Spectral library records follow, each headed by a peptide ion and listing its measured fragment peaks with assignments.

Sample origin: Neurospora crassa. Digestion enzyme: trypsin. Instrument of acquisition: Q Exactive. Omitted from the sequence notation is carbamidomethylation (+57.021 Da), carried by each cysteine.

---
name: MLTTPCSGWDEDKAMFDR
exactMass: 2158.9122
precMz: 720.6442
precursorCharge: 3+
mz_array: [101.072, 104.054, 115.087, 120.081, 129.103, 130.087, 136.076, 147.113, 159.092, 172.116, 175.120, 185.093, 197.129, 201.124, 217.138, 226.156, 229.119, 230.097, 244.166, 245.133, 249.160, 258.091, 446.225, 559.312, 568.257, 639.293, 722.376, 767.390, 808.833, 857.356, 860.486, 882.414, 959.556, 1011.458, 1073.601, 1085.520, 1126.483, 1144.637, 1245.682, 1456.616]
intensity_array: [21, 24, 14, 17, 25, 12, 20, 12, 10, 34, 31, 16, 11, 73, 86, 16, 19, 15, 100, 24, 13, 21, 12, 11, 15, 22, 16, 21, 11, 25, 34, 11, 12, 11, 14, 10, 17, 10, 12, 13]
label: [null, "imm M", null, "imm F", null, null, null, null, "imm W", null, "y1", null, null, null, "a2", null, null, null, null, "b2", null, null, null, null, "y4", "y5", null, "y6", "y13++", "y14++", null, "y7", null, "y8", null, null, "y9", null, null, "y12"]
Est. probability: 99%

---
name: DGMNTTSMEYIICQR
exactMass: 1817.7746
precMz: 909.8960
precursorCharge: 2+
mz_array: [101.072, 104.054, 110.072, 120.081, 129.103, 136.076, 147.114, 157.134, 171.077, 173.057, 175.120, 184.074, 185.092, 198.088, 212.104, 216.099, 235.145, 238.120, 246.091, 303.178, 304.097, 429.157, 446.179, 463.209, 576.294, 584.215, 689.380, 690.374, 755.411, 844.924, 852.440, 900.468, 981.482, 1112.525, 1113.509, 1182.597, 1183.618, 1199.554, 1300.590, 1401.631]
intensity_array: [9, 88, 10, 30, 28, 31, 9, 15, 16, 7, 41, 9, 25, 16, 8, 37, 7, 7, 9, 9, 19, 8, 26, 100, 93, 7, 49, 19, 27, 34, 69, 8, 58, 45, 25, 22, 19, 67, 40, 16]
label: ["imm Q", "imm M", null, null, null, "imm Y", null, null, null, "b2", "y1", null, null, "int. NT-H2O", null, "int. NT", null, null, "int. MN", "y2", "b3", null, "y3-NH3", "y3", "y4", null, "y5", null, null, null, "y6", null, "y7", "y8", null, null, null, "y9", "y10", null]
Est. probability: 99%

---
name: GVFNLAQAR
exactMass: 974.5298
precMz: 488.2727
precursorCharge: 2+
mz_array: [112.087, 120.081, 129.103, 157.097, 157.134, 158.093, 159.092, 171.150, 175.120, 185.128, 191.118, 200.103, 217.097, 219.113, 226.119, 243.135, 246.156, 258.175, 262.119, 374.216, 379.237, 414.758, 445.253, 455.306, 470.272, 498.319, 515.340, 558.338, 584.354, 601.363, 603.321, 627.359, 644.381, 654.394, 655.352, 672.381, 740.445, 775.376, 811.479, 819.452]
intensity_array: [6, 100, 30, 4, 4, 3, 4, 12, 38, 3, 21, 2, 5, 21, 2, 4, 7, 7, 9, 7, 8, 6, 29, 2, 4, 8, 4, 18, 2, 4, 8, 11, 5, 2, 7, 23, 10, 10, 7, 18]
label: ["imm R-NH3", "imm F", "a2", "b2", "int. LA-CO", "y1-NH3", null, null, "y1", "int. LA", null, "int. AQ", null, null, null, null, "y2", null, "int. FN", "y3", null, null, "y4", null, null, null, null, "y5", null, null, null, null, null, null, "y6-NH3", "y6", null, null, null, "y7"]
Est. probability: 99%